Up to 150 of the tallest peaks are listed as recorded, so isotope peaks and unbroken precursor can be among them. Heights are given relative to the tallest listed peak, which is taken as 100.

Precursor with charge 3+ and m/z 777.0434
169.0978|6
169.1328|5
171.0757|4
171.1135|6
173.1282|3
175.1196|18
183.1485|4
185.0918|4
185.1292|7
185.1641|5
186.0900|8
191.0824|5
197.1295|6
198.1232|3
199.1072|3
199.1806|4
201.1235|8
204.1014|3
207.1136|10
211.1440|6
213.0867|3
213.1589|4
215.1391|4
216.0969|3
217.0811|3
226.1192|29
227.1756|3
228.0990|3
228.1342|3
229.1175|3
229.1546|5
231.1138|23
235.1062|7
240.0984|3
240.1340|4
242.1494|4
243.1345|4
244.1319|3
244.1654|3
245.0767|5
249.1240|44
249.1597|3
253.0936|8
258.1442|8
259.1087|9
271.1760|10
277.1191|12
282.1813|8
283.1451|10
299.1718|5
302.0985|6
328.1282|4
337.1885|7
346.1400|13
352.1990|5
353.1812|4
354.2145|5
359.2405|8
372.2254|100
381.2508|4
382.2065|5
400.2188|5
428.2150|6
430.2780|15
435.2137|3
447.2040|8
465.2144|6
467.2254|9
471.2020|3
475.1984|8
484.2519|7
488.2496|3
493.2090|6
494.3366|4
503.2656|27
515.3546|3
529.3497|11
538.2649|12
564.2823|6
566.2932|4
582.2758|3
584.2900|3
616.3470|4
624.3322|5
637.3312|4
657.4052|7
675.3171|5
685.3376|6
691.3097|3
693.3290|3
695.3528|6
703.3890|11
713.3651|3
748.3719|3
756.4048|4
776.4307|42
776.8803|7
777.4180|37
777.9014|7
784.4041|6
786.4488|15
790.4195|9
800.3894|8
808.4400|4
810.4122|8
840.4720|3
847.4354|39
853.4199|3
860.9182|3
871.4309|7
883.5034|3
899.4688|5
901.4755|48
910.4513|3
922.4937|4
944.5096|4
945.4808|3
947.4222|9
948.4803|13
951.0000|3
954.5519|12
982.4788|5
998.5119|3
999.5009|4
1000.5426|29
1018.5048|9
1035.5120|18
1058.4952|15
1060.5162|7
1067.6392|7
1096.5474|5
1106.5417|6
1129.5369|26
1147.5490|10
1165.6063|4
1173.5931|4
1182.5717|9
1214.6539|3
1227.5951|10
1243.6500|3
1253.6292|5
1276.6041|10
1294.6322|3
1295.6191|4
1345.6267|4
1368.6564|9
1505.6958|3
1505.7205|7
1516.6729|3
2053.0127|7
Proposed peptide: EFSFVTLHDAFSTGSSIMPQK
Confidence: 0.99
Modifications: none | Chemical formula: C105H157N25O33S | Error: -0.5 ppm | Intensity explained: 41% | Cleavages seen: 13 of 20 | Protein: Argininosuccinate lyase (argH, A0ABY3ZA43) | Species: Streptomyces rimosus | Residues the ladder does not order: E1-F2, S3-L7, P19-K21
Labelled peaks: y_3 372.23 | a_2 249.12 | y_8 847.44 | internal PQ 226.12 | y_4 503.27 | b_10-18 1129.54 | y_10 1035.51 | b_9-18 1058.50 | y_9 948.48 | b_3-18 346.14 | b_2 277.12 | y_6 703.39 | b_11-18 1276.60 | internal FS-28 207.11 | b_10 1147.55 | y_7 790.42 | y_13 1368.66 | internal TLHD 467.23 | y_10-17 1018.50 | y_11 1182.57 | b_2-18 259.11 | internal HD 253.09 | y_2-17 258.14 | internal VT 201.12 | y_14 1505.72 | y_19 2053.01 | internal FS 235.11 | internal TL-18 197.13 | b_4-18 493.21 | y_6(2+) 352.20 | y_3-18 354.21 | y_12 1253.63 | internal TL 215.14 | y_5 616.35 | internal HDAF 471.20 | b_6-18 693.33 | internal VT-28 173.13 | b_11 1294.63 | internal PQ-28 198.12

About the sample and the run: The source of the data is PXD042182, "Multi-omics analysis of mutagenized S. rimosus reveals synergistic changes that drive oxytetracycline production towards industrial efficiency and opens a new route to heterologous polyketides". The sample derives from Streptomyces rimosus subsp. rimosus. Sample conditions: material: cells. Digested with trypsin. Acquired on Q Exactive HF. Multiply charged fragments may be listed at their singly charged m/z, since the data were charge-deconvoluted.